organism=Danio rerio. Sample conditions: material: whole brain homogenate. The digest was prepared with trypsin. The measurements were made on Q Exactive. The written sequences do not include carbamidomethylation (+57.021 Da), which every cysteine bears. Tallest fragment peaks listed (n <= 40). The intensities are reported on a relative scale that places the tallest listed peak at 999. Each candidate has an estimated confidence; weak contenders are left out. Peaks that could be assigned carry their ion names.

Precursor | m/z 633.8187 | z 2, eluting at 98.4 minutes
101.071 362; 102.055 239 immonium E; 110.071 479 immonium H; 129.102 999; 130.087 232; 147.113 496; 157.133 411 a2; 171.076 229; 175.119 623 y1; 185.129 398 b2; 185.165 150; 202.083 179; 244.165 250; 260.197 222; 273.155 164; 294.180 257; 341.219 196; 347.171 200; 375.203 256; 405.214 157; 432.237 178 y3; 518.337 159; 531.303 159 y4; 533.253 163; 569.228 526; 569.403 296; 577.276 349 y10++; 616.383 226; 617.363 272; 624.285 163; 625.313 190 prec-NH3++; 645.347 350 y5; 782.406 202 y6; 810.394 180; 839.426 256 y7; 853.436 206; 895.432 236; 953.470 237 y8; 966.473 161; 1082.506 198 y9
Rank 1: LAENGHNVWAR (99%)
Backbone bonds with an ion: 9 of 10
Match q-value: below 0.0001
Measured neutral mass: 1265.623 Da
Residues the ladder does not order: W9-A10